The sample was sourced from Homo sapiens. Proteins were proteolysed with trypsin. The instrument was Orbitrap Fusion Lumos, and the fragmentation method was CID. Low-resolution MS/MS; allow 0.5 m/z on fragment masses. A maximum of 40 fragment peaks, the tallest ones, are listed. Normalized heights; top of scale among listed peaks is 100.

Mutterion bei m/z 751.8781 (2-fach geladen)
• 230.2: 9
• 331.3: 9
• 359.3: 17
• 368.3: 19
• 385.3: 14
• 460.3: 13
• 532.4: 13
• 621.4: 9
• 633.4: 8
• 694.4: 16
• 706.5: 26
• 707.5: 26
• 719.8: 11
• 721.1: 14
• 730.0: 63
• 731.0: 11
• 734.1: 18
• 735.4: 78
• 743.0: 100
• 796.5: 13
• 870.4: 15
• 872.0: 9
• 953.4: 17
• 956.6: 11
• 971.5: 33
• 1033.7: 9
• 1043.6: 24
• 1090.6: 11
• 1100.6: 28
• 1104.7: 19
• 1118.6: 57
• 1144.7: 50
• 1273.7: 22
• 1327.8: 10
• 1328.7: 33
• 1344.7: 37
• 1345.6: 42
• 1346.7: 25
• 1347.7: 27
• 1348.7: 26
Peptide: [TMT6plex]-ETSC[Carbamidomethyl]YTFPLR
Assignment confidence: 0.99
Error: -1.4 ppm; Protein's organism: Homo sapiens; Measured neutral mass: 1501.742 Da
Ions assigned: [(331.3, "a1"), (359.3, "b1"), (368.3, "y3-17"), (385.3, "y3"), (460.3, "b2"), (532.4, "y4"), (633.4, "y5"), (707.5, "b4"), (743.0, "precursor-18^2+"), (796.5, "y6"), (870.4, "b5"), (953.4, "b6-18"), (956.6, "y7"), (971.5, "b6"), (1043.6, "y8"), (1090.6, "a7"), (1100.6, "b7-18"), (1118.6, "b7"), (1144.7, "y9"), (1328.7, "b9")]